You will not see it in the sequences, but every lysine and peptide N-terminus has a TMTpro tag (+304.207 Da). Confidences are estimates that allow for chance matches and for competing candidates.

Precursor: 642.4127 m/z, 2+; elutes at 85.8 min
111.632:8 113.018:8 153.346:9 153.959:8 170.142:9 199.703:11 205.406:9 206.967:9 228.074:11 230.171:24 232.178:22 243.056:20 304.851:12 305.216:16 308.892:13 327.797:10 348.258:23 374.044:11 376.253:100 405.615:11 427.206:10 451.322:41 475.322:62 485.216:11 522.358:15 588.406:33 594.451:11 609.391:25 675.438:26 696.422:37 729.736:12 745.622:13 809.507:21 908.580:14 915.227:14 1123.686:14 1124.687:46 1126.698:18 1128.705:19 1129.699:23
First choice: AVLSSAK
Estimated probability: 99%
Molecular formula: C45[13C]14H104N10[15N]4O16; Calculated mass: 1282.8106 Da; Mass error: +0.2 ppm; Bonds covered: 6 of 6; Measured neutral mass: 1282.811 Da; Order not fixed by the main ion series: none
Marked peaks: 305.216 (whole tag), 348.258 (a1), 376.253 (b1), 451.322 (y1), 475.322 (b2), 522.358 (y2), 588.406 (b3), 609.391 (y3), 675.438 (b4), 696.422 (y4), 809.507 (y5), 908.580 (y6)

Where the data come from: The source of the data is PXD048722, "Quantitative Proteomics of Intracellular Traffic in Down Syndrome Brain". Sample organism: Mus musculus. Experimental condition: strain: Ts65Dn x B6C3F1 offspring; material: cerebral cortex synaptic fraction; extract: Triton-insoluble synaptic fraction. The enzyme used for digestion was trypsin. Note that the instrument was Orbitrap Fusion.